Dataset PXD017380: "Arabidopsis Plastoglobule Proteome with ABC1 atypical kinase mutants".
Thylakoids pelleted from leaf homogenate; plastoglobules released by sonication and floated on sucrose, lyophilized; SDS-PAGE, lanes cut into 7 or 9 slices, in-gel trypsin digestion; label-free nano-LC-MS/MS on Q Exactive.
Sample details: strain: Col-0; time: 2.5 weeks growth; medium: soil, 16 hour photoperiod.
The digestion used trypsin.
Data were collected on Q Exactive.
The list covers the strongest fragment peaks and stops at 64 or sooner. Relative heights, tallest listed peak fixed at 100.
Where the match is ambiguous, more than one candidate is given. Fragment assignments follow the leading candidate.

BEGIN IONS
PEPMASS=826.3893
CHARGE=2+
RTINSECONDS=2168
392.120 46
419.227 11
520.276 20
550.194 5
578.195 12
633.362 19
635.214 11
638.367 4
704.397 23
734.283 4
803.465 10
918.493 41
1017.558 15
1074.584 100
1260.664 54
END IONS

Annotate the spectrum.
419.227 y4
520.276 y5
578.195 b4
633.362 y6
635.214 b5
704.397 y7
734.283 b6
803.465 y8
918.493 y9
1017.558 y10
1074.584 y11
1260.664 y12

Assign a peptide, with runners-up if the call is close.
M(ox)DEWGVDVALTGSQK
Probability: 0.99

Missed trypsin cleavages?
Missed cleavages: none.